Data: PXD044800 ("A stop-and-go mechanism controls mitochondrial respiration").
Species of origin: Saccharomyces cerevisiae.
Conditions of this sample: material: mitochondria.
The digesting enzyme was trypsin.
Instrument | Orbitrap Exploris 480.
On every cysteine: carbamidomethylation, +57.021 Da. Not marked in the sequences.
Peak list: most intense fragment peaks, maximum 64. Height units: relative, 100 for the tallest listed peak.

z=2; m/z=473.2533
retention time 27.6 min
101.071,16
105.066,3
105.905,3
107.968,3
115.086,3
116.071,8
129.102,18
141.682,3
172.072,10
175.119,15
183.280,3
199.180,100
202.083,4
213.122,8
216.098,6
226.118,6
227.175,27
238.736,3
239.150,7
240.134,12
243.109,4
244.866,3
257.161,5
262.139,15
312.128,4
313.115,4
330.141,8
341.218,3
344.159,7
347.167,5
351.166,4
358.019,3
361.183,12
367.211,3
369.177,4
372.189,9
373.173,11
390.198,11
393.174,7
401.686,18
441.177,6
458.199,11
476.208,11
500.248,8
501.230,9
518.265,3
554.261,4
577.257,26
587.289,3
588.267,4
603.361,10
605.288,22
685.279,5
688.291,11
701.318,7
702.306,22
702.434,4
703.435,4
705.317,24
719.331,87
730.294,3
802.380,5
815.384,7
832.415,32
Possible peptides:
  LLNSQQKD - confident, 99%
Modifications: none | Calculated mass: 944.4927 Da | Precursor error: -0.7 ppm | Explained intensity: 61% | Bonds covered: 5 of 7 | Protein match: Mitochondrial protein PET191 (PET191, Q02772) | Residues: 101-108 | Taxon: Saccharomyces cerevisiae | Measured neutral mass: 944.492 Da
Ion assignments:
ion	m/z
imm. Q	101.071
a2	199.180
NS internal	202.083
SQ internal	216.098
b2	227.175
QK internal	257.161
y2	262.139
NSQ-H2O internal	312.128
NSQ internal	330.141
b3	341.218
SQQ internal	344.159
y6-H2O^2	351.166
y3-H2O	372.189
y3-NH3	373.173
y3	390.198
NSQQ internal	458.199
y4-H2O	500.248
y4-NH3	501.230
y5-NH3	588.267
y5	605.288
y6-H2O	701.318
y6-NH3	702.306
y6	719.331
y7-NH3	815.384
y7	832.415